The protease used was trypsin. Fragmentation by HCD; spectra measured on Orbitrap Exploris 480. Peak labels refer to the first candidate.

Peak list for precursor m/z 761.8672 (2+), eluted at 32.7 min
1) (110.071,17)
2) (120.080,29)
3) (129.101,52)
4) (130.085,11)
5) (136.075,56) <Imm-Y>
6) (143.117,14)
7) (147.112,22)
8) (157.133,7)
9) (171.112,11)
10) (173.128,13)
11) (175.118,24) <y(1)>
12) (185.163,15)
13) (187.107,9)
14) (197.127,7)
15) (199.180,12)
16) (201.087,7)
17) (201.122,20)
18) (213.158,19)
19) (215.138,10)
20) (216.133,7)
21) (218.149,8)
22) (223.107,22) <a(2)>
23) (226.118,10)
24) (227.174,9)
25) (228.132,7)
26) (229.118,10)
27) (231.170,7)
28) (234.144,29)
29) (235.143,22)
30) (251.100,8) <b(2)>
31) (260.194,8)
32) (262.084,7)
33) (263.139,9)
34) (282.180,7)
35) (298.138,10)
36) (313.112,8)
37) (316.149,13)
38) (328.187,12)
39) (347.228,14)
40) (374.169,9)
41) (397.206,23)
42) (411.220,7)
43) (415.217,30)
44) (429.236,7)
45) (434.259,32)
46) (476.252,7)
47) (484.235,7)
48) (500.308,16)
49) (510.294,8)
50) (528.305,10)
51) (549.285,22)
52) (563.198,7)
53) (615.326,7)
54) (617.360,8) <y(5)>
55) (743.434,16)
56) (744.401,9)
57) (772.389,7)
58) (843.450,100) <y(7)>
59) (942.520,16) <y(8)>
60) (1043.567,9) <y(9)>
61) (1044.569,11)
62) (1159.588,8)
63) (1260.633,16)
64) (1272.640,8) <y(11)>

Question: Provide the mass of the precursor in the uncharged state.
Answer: Mass (neutral) 1521.720 Da, computed as (m/z − 1.00728) × 2.

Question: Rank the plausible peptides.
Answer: {"SYDNTVPELVTER": "90%"}

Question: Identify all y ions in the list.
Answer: y1, y5, y7, y8, y9 and y11.